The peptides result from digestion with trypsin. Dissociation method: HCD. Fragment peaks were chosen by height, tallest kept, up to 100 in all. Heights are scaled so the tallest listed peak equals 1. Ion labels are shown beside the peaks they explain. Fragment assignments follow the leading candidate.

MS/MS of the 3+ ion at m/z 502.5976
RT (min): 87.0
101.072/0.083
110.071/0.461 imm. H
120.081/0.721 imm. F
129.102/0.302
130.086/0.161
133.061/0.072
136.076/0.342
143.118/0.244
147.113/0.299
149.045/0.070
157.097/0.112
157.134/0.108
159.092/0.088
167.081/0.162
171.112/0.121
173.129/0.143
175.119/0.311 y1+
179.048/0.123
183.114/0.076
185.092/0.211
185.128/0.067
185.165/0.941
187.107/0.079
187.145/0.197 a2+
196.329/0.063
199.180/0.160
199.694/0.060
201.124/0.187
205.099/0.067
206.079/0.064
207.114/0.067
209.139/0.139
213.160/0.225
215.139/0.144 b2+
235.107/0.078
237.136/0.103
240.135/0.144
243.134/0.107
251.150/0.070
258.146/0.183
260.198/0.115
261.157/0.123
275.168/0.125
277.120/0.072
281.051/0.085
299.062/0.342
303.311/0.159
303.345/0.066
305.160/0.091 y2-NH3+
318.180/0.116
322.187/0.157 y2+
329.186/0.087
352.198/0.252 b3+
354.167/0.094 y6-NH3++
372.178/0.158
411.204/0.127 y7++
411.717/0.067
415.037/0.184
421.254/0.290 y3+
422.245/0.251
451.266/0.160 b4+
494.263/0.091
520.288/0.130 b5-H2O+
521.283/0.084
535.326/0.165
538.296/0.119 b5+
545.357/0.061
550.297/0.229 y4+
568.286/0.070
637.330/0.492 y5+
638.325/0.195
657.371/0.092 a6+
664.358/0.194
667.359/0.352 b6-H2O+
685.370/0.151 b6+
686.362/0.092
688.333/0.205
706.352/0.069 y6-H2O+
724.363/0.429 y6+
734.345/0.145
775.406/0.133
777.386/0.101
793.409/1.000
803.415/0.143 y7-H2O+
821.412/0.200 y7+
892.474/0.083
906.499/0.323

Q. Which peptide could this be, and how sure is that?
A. TLHVSFPSSEVFR (0.99)

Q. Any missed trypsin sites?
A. None were missed.

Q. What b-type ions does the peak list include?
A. b2, b3, b4, b5 and b6.